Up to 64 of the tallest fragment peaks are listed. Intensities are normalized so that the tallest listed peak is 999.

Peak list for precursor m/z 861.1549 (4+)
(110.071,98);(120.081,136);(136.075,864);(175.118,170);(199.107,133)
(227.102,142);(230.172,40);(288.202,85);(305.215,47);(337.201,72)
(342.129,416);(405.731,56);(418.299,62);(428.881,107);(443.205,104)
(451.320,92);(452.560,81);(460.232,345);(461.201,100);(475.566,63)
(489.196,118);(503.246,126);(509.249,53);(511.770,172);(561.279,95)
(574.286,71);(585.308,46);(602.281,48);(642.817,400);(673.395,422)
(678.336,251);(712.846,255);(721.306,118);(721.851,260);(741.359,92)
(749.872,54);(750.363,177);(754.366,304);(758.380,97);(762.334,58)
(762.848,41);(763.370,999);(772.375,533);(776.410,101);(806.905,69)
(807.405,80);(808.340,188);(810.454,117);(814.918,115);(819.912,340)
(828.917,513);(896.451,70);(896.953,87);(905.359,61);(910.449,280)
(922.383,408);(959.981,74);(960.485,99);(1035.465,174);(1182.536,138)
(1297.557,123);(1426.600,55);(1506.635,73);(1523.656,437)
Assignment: [TMTpro]-RPDHPDFDASTLYVPEDFLNSC[Carbamidomethyl]TPGMR, 90%
Mods: a TMTpro tag on the N-terminus and carbamidomethylation on C22
Molecular formula: C144[13C]7H226N38[15N]2O48S2
Share of listed intensity explained: 83%
Protein match: DNA mismatch repair protein Msh6 (MSH6, P52701)
Protein positions: 385-411
Organism: Homo sapiens
Measured neutral mass: 3440.590 Da
Interpreted peaks: 110.071 imm(H) | 120.081 imm(F) | 136.075 imm(Y) | 175.118 y(1) | 199.107 internal TP | 227.102 internal PE | 305.215 intact tag | 337.201 b(3)^2 | 342.129 internal PED | 405.731 b(4)^2 | 428.881 b(8)^3 | 443.205 y(4)-17 | 452.560 b(9)^3 | 460.232 y(4) | 489.196 internal PEDF | 511.770 b(6)^2 | 561.279 y(5) | 585.308 b(7)^2 | 602.281 internal PEDFL | 642.817 b(8)^2 | 673.395 b(3) | 678.336 b(9)^2 | 712.846 b(10)-18^2 | 721.306 y(6) | 721.851 b(10)^2 | 762.334 y(13)^2 | 763.370 b(11)-18^2 | 772.375 b(11)^2 | 808.340 y(7) | 810.454 b(4) | 819.912 b(12)-18^2 | 828.917 b(12)^2 | 905.359 y(8)-17 | 910.449 b(13)^2 | 922.383 y(8) | 959.981 b(14)^2 | 960.485 b(14)^2 iso1 | 1035.465 y(9) | 1182.536 y(10) | 1297.557 y(11) | 1426.600 y(12) | 1506.635 y(13)-17 | 1523.656 y(13)

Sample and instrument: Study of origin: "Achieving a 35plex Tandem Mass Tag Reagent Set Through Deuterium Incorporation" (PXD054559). The material is from Homo sapiens. Proteolysis was carried out with trypsin. Fragmentation method: HCD.